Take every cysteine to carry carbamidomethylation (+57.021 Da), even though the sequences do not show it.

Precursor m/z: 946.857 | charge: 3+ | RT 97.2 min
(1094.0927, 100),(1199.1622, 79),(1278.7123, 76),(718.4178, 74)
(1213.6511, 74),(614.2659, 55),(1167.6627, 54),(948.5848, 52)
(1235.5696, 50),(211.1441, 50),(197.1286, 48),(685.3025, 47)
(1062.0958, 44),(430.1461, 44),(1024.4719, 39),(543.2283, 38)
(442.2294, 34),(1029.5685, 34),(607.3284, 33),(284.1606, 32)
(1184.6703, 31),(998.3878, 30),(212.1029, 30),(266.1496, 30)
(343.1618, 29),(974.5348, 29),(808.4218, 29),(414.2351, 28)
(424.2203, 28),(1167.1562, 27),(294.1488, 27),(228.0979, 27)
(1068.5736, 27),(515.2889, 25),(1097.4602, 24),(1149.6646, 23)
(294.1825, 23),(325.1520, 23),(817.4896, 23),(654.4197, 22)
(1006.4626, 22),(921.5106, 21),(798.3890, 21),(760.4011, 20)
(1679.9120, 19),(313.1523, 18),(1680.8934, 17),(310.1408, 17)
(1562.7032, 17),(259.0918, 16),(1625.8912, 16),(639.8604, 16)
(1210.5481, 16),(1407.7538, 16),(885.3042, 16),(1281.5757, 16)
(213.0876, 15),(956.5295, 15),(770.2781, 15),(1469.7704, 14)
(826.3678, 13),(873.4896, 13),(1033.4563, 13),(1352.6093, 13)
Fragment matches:
mz,ion
294.1488,y2
718.4178,y6
817.4896,y7
1029.5685,y9
515.2889,y9²⁺
1213.6511,y11
607.3284,y11²⁺
1094.0927,y20²⁺
1199.1622,y22²⁺
343.1618,b4
442.2294,b5
1625.8912,b16
654.4197,y6-CH4SO
1062.0958,y20-CH4SO²⁺
1167.1562,y22-CH4SO²⁺
228.0979,b3-H2O
325.1520,b4-H2O
424.2203,b5-H2O
1278.7123,b13-H2O
639.8604,b13-H2O²⁺
414.2351,a5
266.1496,internal SPV-H2O
284.1606,internal SPV
294.1825,internal PVP
1167.6627,y22-CH4SO²⁺ 13C
Match: ASSPVPLPPVTHLDLTPSPDVPLTIM[+15.9949]K
Probability: 0.90
Calculated monoisotopic mass: 2837.5249 Da; Backbone bonds with an ion: 8 of 26; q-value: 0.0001; From protein: Legumain (LGMN, Q99538); Residues: 290-316; Organism: Homo sapiens; Precursor neutral mass: 2837.549 Da

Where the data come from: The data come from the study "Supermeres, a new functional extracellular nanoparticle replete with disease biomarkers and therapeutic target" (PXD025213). Sample source (organism): Homo sapiens. Enzyme: trypsin. Fragmentation: HCD; instrument: Q Exactive Plus.